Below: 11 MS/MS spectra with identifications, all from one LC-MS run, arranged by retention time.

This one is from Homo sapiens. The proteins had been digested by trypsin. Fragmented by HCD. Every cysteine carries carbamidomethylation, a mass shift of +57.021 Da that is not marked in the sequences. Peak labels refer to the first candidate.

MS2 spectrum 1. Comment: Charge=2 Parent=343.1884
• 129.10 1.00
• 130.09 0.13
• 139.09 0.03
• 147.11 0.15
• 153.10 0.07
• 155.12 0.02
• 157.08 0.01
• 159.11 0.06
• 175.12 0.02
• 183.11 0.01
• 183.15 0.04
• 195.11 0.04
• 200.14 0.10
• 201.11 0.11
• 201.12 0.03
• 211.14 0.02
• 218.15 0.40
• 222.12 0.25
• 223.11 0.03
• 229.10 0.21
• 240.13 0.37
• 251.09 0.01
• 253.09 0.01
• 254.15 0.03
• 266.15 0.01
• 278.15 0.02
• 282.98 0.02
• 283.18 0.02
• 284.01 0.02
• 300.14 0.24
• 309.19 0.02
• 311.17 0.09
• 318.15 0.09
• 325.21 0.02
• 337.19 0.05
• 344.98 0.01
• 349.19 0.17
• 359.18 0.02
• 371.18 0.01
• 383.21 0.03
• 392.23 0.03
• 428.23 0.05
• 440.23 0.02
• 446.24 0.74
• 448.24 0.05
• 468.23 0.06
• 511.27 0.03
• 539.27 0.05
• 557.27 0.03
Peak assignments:
y1-H2O	129.10
y1-NH3	130.09
y1	147.11
y2-H2O	200.14
int. PM-CO	201.11
y2-NH3	201.12
y2	218.15
b2-H2O	222.12
b2-NH3	223.11
int. PM	229.10
b2	240.13
int. PMA	300.14
a3	309.19
b3	337.19
y3	349.19
y4-H2O	428.23
a4	440.23
y4	446.24
b4	468.23
a5	511.27
b5	539.27
Leading candidate: [-17.0265]-QKPMAK
Certainty: 95%
Runners-up: none close
Molecular formula: C30H52N8O8S; Organism: Homo sapiens; Measured neutral mass: 684.362 Da

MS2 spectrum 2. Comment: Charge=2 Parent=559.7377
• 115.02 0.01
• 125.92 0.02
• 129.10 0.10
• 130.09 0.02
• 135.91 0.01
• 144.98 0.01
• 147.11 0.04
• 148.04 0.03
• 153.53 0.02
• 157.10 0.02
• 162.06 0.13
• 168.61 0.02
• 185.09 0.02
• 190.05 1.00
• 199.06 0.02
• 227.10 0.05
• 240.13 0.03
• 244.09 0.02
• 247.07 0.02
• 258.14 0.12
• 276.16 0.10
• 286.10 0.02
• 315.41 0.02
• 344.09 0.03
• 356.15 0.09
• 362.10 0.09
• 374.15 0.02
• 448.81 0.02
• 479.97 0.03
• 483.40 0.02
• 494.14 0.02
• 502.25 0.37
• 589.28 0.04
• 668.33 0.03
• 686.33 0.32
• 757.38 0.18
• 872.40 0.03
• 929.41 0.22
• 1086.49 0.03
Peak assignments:
y1-H2O	129.10
y1-NH3	130.09
y1	147.11
int. PS-CO	157.10
a1	162.06
int. PS	185.09
b1	190.05
int. PE	227.10
int. GDA	244.09
b2	247.07
y2-H2O	258.14
y2	276.16
b3-H2O	344.09
int. PEE	356.15
b3	362.10
y4	502.25
y5	589.28
y6-H2O	668.33
y6	686.33
y7	757.38
y8	872.40
y9	929.41
Leading candidate: [+42.0106]-M[+15.9949]GDAPSPEEK
Certainty: 99%
Runners-up: none close
Molecular formula: C45H71N11O20S; Organism: Homo sapiens; Measured neutral mass: 1117.461 Da

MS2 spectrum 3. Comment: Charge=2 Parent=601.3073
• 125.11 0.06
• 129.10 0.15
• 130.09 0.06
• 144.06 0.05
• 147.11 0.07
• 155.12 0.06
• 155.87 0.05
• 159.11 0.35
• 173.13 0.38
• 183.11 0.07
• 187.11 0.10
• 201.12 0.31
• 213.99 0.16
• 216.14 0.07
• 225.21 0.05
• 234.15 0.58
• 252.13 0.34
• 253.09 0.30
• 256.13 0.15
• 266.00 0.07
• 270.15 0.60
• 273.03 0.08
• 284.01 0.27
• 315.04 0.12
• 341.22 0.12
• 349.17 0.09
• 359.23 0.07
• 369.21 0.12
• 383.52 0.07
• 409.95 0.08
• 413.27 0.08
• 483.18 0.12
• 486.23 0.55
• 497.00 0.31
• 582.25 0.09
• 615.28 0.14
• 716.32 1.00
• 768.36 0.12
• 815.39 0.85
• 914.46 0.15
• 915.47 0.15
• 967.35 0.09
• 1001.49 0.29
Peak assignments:
y1-H2O	129.10
y1-NH3	130.09
y1	147.11
int. SV-CO	159.11
a2	173.13
b2-H2O	183.11
int. SV	187.11
b2	201.12
y2-H2O	216.14
y2	234.15
int. HD	253.09
b3-H2O	270.15
y3	349.17
b4-H2O	369.21
int. TQ[+0.9840]HD	483.18
y4	486.23
y5	615.28
y6	716.32
y7	815.39
y8	914.46
y9	1001.49
Leading candidate: LSSVVTQ[+0.9840]HDSK
Certainty: 99%
Runners-up: none close
Molecular formula: C50H84N14O20; Organism: Homo sapiens; Measured neutral mass: 1200.600 Da

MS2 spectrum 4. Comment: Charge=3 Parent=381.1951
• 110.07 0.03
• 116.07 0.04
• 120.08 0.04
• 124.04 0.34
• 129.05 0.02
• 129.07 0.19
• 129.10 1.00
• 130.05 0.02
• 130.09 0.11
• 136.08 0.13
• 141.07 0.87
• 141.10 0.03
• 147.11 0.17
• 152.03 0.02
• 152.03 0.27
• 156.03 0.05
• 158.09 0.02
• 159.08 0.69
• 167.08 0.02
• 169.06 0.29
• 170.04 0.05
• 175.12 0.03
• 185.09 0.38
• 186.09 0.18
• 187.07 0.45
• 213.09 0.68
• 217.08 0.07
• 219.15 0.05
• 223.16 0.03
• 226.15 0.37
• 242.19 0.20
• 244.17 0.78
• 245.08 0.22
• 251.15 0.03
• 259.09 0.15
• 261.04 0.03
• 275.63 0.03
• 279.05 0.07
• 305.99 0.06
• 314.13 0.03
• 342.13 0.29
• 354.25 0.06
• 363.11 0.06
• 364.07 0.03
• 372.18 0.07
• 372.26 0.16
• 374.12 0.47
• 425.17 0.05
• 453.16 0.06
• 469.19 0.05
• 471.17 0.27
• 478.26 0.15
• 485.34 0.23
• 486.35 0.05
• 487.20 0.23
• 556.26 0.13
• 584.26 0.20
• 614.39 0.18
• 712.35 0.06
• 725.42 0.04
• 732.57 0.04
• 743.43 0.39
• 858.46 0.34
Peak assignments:
y1-H2O	129.10
y1-NH3	130.09
y1	147.11
a2	159.08
b2-H2O	169.06
b2-NH3	170.04
b2	187.07
y2-H2O	226.15
y2	244.17
int. Q[+0.9840]PD	342.13
y3-H2O	354.25
int. EEL	372.18
y3	372.26
int. DEE	374.12
int. Q[+0.9840]PDE	471.17
y8²⁺	478.26
y4	485.34
int. DEEL	487.20
int. PDEEL	584.26
y5	614.39
int. PDEELK	712.35
y6-H2O	725.42
y6	743.43
y7	858.46
Leading candidate: GQ[+0.9840]PDEELKPK
Certainty: 98%
Runners-up: none close
Molecular formula: C49H80N12O19; Organism: Homo sapiens; Measured neutral mass: 1140.563 Da

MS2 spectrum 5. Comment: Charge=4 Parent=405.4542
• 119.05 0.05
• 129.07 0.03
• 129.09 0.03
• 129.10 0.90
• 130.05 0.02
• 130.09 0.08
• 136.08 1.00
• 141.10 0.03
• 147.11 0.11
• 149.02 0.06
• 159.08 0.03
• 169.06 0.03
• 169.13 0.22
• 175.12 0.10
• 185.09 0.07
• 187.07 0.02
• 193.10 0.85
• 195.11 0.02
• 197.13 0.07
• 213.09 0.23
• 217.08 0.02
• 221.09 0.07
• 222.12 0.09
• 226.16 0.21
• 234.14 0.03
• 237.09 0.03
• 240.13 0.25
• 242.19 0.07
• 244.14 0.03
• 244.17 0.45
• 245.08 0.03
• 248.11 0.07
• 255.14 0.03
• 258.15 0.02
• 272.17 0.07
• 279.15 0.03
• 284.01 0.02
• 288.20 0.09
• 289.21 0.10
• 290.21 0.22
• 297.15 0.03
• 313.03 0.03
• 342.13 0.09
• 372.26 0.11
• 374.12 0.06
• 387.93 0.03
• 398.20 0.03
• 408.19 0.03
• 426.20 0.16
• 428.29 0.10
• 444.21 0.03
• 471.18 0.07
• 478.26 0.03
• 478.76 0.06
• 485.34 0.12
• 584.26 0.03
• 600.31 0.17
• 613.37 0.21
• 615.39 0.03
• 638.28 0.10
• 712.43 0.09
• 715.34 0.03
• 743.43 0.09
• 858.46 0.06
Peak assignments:
y1-H2O	129.10
y1-NH3	130.09
imm. Y	136.08
y1	147.11
a2	193.10
b2	221.09
y2-H2O	226.16
y2	244.17
int. Q[+0.9840]PD	342.13
y3	372.26
int. DEE	374.12
int. EKGQ[+0.9840]	444.21
int. Q[+0.9840]PDE	471.18
y8²⁺	478.26
y4	485.34
int. PDEEL	584.26
y6	743.43
y7	858.46
Leading candidate: GYEKGQ[+0.9840]PDEELKPK
Certainty: 98%
Runners-up: none close
Molecular formula: C71H111N17O26; Organism: Homo sapiens; Measured neutral mass: 1617.788 Da

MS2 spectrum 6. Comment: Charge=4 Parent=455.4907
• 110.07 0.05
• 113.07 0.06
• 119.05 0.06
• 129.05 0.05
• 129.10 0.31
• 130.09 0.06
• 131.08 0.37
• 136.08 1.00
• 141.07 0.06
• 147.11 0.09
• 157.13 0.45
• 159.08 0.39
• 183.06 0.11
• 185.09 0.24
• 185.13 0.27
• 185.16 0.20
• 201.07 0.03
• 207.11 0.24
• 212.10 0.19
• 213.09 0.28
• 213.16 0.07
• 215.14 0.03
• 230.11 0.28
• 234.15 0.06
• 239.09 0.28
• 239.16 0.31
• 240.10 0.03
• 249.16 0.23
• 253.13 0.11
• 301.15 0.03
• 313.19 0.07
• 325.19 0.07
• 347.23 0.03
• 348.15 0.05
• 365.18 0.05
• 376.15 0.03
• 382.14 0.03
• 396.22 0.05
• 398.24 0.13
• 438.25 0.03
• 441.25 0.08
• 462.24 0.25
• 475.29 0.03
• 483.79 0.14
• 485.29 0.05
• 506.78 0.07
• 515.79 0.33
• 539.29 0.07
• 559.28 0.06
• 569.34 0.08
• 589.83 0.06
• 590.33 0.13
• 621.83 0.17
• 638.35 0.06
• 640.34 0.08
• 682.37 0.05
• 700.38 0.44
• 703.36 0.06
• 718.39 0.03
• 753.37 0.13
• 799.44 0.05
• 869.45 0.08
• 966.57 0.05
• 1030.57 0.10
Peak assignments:
y1-H2O	129.10
y1-NH3	130.09
imm. Y	136.08
y1	147.11
a2	157.13
b2	185.13
int. ASA-H2O	212.10
int. ASA	230.11
int. ASAA	301.15
int. PSK	313.19
b4-H2O	325.19
y3	365.18
int. YPD	376.15
b5-H2O	396.22
y4-CH4SO	398.24
int. PSKQ	441.25
y4	462.24
y9-CH4SO²⁺	483.79
y9-H2O²⁺	506.78
y9²⁺	515.79
b6-H2O	559.28
int. PSKQK	569.34
y11-CH4SO²⁺	589.83
y5	590.33
y11²⁺	621.83
y12²⁺	703.36
y6	718.39
y9-CH4SO	966.57
y9	1030.57
Leading candidate: LASAAYPDPSKQKPM[+15.9949]AK
Certainty: 99%
Runners-up: none close
Molecular formula: C80H131N21O25S; Organism: Homo sapiens; Measured neutral mass: 1817.934 Da

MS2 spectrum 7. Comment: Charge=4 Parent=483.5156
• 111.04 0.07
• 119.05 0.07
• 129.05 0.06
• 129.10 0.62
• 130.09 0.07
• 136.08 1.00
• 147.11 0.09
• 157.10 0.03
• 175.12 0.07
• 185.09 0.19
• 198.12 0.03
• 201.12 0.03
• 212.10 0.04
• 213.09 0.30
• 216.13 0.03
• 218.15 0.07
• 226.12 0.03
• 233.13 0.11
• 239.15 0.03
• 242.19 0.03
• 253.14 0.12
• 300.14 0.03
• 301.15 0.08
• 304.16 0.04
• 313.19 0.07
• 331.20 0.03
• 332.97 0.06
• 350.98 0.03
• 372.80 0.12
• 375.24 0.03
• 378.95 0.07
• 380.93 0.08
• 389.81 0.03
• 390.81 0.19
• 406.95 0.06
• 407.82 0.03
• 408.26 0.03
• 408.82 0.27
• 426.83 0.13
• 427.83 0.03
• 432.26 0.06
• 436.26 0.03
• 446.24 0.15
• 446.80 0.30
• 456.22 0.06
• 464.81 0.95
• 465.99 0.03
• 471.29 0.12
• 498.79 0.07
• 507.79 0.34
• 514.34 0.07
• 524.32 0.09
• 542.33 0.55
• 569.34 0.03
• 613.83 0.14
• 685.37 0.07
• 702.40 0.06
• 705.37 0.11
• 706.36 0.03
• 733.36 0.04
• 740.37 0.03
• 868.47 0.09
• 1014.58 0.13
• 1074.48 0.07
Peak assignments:
y1-H2O	129.10
y1-NH3	130.09
imm. Y	136.08
y1	147.11
y2-NH3	201.12
y2	218.15
b2	242.19
int. PMA	300.14
int. ASAA	301.15
int. PSK	313.19
y4	446.24
b5	471.29
y9-H2O²⁺	498.79
y9²⁺	507.79
a6	514.34
b6-H2O	524.32
b6	542.33
int. PSKQK	569.34
y11²⁺	613.83
y6-NH3	685.37
y6	702.40
y9	1014.58
Leading candidate: KLASAAYPDPSKQKPMAK
Certainty: 99%
Runners-up: none close
Molecular formula: C86H143N23O25S; Organism: Homo sapiens; Measured neutral mass: 1930.033 Da

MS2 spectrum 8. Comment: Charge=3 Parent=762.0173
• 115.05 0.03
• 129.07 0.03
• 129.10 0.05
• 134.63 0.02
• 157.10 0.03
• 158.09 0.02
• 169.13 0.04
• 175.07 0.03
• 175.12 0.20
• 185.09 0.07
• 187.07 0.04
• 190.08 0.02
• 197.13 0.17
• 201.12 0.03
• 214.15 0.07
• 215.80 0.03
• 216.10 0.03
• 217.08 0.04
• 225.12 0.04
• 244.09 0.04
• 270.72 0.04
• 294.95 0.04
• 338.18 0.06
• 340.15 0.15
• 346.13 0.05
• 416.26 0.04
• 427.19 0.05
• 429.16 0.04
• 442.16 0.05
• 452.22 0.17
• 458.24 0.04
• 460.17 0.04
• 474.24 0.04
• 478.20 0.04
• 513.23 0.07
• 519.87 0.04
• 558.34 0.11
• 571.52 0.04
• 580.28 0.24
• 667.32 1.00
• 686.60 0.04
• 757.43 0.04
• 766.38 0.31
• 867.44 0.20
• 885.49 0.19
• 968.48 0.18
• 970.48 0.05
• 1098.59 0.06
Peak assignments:
int. GG	115.05
int. VG-CO	129.10
int. VG	157.10
y1-NH3	158.09
int. PV-CO	169.13
int. SS	175.07
y1	175.12
int. SP	185.09
int. GE	187.07
int. PV	197.13
a2	214.15
int. SQ	216.10
int. TD	217.08
b2-NH3	225.12
int. GGE	244.09
y2	338.18
b3-NH3	340.15
int. ETD	346.13
y3	452.22
b5-H2O	513.23
y4	580.28
y5	667.32
y6	766.38
y7	867.44
y8	968.48
Leading candidate: QIDSSPVGGETDETTVSQNYR picked at isotope +1
Certainty: 90%
Runners-up: none close
Molecular formula: C93H147N27O40; Organism: Homo sapiens; Measured neutral mass: 2283.030 Da (M+1 peak)

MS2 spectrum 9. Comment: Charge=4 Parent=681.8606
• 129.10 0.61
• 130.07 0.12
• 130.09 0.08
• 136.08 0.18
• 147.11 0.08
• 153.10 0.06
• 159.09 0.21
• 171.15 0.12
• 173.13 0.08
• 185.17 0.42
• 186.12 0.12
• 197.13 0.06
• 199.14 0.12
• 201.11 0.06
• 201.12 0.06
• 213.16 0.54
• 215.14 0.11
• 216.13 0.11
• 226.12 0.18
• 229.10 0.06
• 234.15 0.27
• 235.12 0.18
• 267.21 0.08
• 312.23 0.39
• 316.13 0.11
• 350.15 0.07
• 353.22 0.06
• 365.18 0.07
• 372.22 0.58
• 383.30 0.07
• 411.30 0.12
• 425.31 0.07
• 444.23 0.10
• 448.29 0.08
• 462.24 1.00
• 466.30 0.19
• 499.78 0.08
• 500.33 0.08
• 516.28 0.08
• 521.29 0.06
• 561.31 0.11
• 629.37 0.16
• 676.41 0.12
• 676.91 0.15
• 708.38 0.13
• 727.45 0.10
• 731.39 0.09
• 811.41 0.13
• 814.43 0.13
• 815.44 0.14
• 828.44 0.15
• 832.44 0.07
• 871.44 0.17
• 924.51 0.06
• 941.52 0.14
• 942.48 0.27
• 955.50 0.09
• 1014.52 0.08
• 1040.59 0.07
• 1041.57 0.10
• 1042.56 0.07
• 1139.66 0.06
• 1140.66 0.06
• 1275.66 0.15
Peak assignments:
y1-H2O	129.10
y1-NH3	130.09
imm. Y	136.08
y1	147.11
imm. W	159.09
a2	215.14
y2-H2O	216.13
y2	234.15
int. PMS	316.13
b3-H2O	353.22
y3	365.18
y4-H2O	444.23
y4	462.24
b4-H2O	466.30
b14³⁺	516.28
y5	561.31
b5-H2O	629.37
y6	708.38
y7	871.44
y8	942.48
y11	1275.66
Leading candidate: ELKIYWGTATTGKPHVAYFVPMSK
Certainty: 90%
Runners-up: none close
Molecular formula: C129H194N30O33S; Organism: Homo sapiens; Measured neutral mass: 2723.413 Da

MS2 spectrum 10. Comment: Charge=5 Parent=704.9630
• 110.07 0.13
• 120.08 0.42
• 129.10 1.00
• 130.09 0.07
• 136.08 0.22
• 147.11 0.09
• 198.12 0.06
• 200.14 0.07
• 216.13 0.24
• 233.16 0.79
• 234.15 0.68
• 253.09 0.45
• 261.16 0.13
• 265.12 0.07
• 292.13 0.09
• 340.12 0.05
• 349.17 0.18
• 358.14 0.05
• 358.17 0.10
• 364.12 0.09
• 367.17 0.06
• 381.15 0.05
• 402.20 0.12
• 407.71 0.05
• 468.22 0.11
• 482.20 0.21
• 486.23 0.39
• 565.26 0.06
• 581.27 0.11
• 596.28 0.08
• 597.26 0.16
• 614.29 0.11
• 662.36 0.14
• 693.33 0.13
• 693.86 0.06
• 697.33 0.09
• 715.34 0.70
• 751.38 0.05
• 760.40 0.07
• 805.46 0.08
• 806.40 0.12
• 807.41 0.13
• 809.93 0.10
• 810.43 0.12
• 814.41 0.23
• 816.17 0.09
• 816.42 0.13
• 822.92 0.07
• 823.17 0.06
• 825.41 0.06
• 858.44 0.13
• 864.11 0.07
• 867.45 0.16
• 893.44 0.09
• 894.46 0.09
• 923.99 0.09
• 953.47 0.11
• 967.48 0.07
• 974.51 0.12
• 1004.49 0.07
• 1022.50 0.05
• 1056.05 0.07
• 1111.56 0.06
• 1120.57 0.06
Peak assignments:
imm. H	110.07
imm. F	120.08
y1-H2O	129.10
y1-NH3	130.09
imm. Y	136.08
y1	147.11
y2-H2O	216.13
a2	233.16
y2	234.15
int. HD	253.09
b2	261.16
int. YT	265.12
int. YQ	292.13
int. HDS	340.12
y3	349.17
y6²⁺	358.17
int. TQH	367.17
int. QHD	381.15
int. KGTD	402.20
y7²⁺	407.71
y4-H2O	468.22
int. TQHD	482.20
y4	486.23
y5-H2O	596.28
y5-NH3	597.26
y5	614.29
y6-H2O	697.33
y6	715.34
y13²⁺	760.40
y14²⁺	809.93
y14²⁺ iso1	810.43
y7	814.41
b7	825.41
y15-H2O²⁺	858.44
y15²⁺	867.45
b15²⁺	894.46
y16²⁺	923.99
b8	953.47
y17²⁺	974.51
y18²⁺	1056.05
y19-H2O²⁺	1111.56
y19²⁺	1120.57
Leading candidate: FIKGTDYQLSKEYTLDVYRLSSVVTQHDSK
Certainty: 99%
Runners-up: none close
Molecular formula: C158H246N40O51; Organism: Homo sapiens; Measured neutral mass: 3519.779 Da

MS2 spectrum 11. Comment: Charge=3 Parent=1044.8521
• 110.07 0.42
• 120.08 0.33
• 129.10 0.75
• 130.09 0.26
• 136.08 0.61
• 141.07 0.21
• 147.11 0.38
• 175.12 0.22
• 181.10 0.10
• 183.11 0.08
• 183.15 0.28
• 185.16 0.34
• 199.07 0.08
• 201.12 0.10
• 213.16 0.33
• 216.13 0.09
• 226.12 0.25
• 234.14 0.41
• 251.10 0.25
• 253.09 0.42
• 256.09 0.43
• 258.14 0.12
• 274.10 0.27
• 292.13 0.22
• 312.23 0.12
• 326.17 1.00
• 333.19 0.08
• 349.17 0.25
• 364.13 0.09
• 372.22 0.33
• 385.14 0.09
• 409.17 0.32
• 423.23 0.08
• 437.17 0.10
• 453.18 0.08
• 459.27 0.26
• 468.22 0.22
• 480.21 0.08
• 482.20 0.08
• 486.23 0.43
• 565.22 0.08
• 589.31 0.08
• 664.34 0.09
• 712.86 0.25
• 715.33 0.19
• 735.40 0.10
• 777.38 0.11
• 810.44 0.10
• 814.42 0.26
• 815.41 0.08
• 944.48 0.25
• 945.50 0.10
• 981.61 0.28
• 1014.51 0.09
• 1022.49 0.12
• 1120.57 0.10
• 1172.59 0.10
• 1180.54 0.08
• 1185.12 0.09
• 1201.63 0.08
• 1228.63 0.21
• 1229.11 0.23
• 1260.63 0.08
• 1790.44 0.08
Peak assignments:
imm. H	110.07
y1-H2O	129.10
y1-NH3	130.09
imm. Y	136.08
b2-H2O	141.07
y1	147.11
y2-H2O	216.13
y2	234.14
b3-H2O	256.09
b3	274.10
y3	349.17
a4	409.17
b4	437.17
y4-H2O	468.22
int. TQHD	482.20
y4	486.23
b5	565.22
y6	715.33
y7	814.42
b17-H2O²⁺	1014.51
b9	1022.49
y19²⁺	1120.57
Leading candidate: GTDYQLSKEYTLDVYRLSSVVTQHDSK
Certainty: 90%
Runners-up: none close
Molecular formula: C137H214N36O48; Organism: Homo sapiens; Measured neutral mass: 3131.534 Da